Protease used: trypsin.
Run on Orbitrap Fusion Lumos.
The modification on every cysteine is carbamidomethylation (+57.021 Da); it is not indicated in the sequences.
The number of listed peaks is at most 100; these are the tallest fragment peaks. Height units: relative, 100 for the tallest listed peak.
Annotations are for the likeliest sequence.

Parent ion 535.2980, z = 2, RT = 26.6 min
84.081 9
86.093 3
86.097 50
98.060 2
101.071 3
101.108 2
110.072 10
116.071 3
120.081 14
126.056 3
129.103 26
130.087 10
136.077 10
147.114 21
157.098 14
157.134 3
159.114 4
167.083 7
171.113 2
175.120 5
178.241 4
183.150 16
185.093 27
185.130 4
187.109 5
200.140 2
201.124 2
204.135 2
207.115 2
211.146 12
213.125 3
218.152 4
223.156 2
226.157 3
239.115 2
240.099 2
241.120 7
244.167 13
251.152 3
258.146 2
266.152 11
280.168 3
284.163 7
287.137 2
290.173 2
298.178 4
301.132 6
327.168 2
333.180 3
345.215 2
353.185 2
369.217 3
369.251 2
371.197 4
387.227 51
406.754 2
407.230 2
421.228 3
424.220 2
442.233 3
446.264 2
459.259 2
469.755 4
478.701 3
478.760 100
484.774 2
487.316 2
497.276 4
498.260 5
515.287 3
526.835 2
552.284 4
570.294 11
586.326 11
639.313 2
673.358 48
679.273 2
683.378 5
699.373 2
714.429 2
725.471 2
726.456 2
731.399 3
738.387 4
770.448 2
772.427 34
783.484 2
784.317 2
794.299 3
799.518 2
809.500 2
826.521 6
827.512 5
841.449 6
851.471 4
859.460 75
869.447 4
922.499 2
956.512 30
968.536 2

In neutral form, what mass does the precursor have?
(m/z − 1.00728) × 2 = 1068.581 Da.

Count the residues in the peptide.
Residues: 10.

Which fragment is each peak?
y1 (147.11), y2 (290.17), y3 (387.23), y4 (515.29), y5 (586.33), y6 (673.36), y7 (772.43), y8 (859.46), y9 (956.51), y9(2+) (478.76), b2 (211.15), b3 (298.18), b7 (683.38), y1-H2O (129.10), y1-NH3 (130.09), y3-H2O (369.22), y4-H2O (497.28), y4-NH3 (498.26), y8-H2O (841.45), y8-H2O(2+) (421.23), y9-H2O(2+) (469.76), b3-H2O (280.17), a2 (183.15), int PS-CO (157.10), int SV-CO (159.11), int PS-H2O (167.08), int PS (185.09), int SV (187.11), int PE[+14.0157]-CO (213.13), int PE[+14.0157] (241.12), int VSA (258.15), int PSV-H2O (266.15), int PSV (284.16), int SAQ (287.14), int PSVS (371.20), int PSVSA (442.23), int PSVSAQ (570.29), Imm-K-NH3 (84.08), Imm-L/I (86.10), Imm-Q (101.07), Imm-K (101.11)

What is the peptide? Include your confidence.
* IPSVSAQPE[+14.0157]K: probable, 90%

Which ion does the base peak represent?
The signal at m/z 478.760 corresponds to y9(2+), namely the last 9 residues (PSVSAQPEK), charge 2+.

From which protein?
Peptidase M20 (CTI16_11100, A0A0T7APY7), residues 23 to 32 (not unique: other genes encoding it, 6).

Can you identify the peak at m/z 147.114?
The ion observed at m/z 147.114 is y1. It represents the last residue (K), charge 1+.

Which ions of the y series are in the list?
y1, y2, y3, y4, y5, y6, y7, y8 and y9.